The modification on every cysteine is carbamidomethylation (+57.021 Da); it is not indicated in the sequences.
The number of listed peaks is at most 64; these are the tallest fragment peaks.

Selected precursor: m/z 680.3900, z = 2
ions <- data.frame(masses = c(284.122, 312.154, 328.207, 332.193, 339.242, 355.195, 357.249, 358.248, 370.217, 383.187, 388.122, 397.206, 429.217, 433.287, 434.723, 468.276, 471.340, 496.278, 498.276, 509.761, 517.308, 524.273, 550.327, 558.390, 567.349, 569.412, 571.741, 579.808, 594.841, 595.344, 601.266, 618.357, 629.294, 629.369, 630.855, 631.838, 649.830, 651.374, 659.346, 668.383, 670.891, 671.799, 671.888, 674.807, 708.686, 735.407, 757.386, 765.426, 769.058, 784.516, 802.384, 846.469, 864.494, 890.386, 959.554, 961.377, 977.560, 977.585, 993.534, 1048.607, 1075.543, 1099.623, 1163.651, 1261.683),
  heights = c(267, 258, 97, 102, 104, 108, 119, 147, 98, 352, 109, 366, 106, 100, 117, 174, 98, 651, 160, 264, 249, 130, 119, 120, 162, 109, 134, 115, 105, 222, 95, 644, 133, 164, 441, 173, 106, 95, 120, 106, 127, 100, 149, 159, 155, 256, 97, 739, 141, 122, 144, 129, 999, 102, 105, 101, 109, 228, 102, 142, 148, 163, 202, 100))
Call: VPDALVFTIQTR
Certainty: firm
Mods: none | Molecular formula: C62H102N16O18 | Monoisotopic mass: 1358.7558 Da | Explained intensity: 52% | Bond coverage: 8 of 11 | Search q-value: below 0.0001 | Protein's organism: Homo sapiens | Neutral mass: 1358.765 Da | Order not fixed by the main ion series: I9-R12
Explained peaks: 864.494 y7, 765.426 y6, 496.278 b5, 618.357 y5, 630.855 y11^2, 397.206 internal PDAL, 383.187 b4, 284.122 internal PDA, 312.154 b3, 517.308 y4, 977.585 y8, 595.344 b6, 1163.651 y10, 567.349 a6, 1048.607 y9, 846.469 y7-18, 355.195 a4, 959.554 y8-18

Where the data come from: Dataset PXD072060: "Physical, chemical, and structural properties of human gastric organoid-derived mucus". The study covers Homo sapiens and Sus scrofa domesticus. Enzyme used for proteolysis: trypsin. MS instrument: Bruker Daltonics timsTOF series.